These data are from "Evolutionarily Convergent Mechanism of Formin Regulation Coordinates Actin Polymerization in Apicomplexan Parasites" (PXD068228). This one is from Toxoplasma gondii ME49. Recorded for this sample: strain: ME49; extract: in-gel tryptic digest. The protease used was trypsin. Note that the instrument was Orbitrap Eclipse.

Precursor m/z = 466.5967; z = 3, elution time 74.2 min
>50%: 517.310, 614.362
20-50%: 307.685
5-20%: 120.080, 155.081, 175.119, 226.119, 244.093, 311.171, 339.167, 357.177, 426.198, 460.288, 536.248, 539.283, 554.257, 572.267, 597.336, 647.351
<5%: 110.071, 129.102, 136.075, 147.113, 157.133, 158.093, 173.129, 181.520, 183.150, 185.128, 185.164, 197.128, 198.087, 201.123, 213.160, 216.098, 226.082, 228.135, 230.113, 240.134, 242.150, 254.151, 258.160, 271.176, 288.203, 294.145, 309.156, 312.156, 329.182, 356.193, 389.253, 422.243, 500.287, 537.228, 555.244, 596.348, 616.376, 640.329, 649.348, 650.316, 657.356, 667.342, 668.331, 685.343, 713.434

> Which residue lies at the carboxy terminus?
Arginine, R.

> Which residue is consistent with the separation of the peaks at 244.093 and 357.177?
Peak-to-peak difference 113.084; matches leucine or isoleucine (L/I), residue mass 113.084.

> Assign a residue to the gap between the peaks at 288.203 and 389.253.
The gap amounts to 101.050; the matching residue is threonine (T) at residue mass 101.048.

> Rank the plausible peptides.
{"ENLQSLVPGATLR": "confident, 98%"}

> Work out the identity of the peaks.
155.081 is internal PG, 158.093 is y1-NH3, 173.129 is internal SL-CO, 175.119 is y1, 185.164 is internal LV-CO, 197.128 is internal VP, 201.123 is internal SL, 213.160 is internal LV, 216.098 is a2, 226.082 is b2-H2O, 226.119 is internal PGA, 228.135 is internal NL, 230.113 is internal GAT, 242.150 is internal LQ, 244.093 is b2, 254.151 is internal VPG, 271.176 is y2-NH3, 288.203 is y2, 307.685 is y6++, 329.182 is a3, 339.167 is b3-H2O, 356.193 is internal NLQ, 357.177 is b3, 389.253 is y3, 460.288 is y4, 500.287 is y5-NH3, 517.310 is y5, 554.257 is b5-H2O, 555.244 is b5-NH3, 572.267 is b5, 596.348 is y6-H2O, 597.336 is y6-NH3, 614.362 is y6, 667.342 is b6-H2O, 668.331 is b6-NH3, 713.434 is y7

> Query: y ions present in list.
y1, y2, y3, y4, y5, y6 and y7.

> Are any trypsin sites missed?
No missed cleavages.